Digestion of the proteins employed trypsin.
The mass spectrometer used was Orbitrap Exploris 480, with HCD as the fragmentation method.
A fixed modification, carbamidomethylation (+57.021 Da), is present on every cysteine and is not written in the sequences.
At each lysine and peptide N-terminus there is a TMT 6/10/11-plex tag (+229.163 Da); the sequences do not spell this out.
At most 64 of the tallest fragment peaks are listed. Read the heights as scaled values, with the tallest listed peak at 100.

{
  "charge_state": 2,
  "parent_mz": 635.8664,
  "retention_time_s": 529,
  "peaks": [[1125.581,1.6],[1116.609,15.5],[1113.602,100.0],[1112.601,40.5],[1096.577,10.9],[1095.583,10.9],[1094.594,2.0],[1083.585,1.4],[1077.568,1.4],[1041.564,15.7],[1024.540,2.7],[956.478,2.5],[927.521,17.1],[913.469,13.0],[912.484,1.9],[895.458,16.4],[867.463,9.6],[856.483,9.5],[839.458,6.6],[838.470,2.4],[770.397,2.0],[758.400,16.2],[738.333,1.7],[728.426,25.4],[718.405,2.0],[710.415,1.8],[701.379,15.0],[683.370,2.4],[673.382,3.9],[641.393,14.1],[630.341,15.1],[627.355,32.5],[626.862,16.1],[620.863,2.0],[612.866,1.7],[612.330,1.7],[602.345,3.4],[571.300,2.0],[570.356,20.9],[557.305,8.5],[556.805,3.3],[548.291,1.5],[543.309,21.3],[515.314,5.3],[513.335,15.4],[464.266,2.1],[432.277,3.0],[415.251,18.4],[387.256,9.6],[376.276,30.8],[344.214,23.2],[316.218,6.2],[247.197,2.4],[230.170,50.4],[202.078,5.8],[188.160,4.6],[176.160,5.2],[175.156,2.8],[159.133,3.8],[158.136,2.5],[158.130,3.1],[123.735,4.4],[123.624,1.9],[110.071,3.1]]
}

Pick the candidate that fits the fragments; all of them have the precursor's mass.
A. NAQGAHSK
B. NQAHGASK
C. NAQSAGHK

Candidate C. The matched b and y ions number 9 for A, 7 for B and 15 for C.

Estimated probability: 99%
Fragment annotation: 110.071 (H immonium) | 230.170 (intact tag) | 316.218 (a1) | 344.214 (b1) | 376.276 (y1) | 387.256 (a2) | 415.251 (b2) | 464.266 (y7^2) | 513.335 (y2) | 515.314 (a3) | 543.309 (b3) | 570.356 (y3) | 602.345 (a4) | 612.330 (b4-H2O) | 626.862 (precursor-H2O^2) | 627.355 (precursor-NH3^2) | 630.341 (b4) | 641.393 (y4) | 673.382 (a5) | 683.370 (b5-H2O) | 701.379 (b5) | 710.415 (y5-H2O) | 728.426 (y5) | 758.400 (b6) | 838.470 (y6-H2O) | 839.458 (y6-NH3) | 856.483 (y6) | 867.463 (a7) | 895.458 (b7) | 927.521 (y7)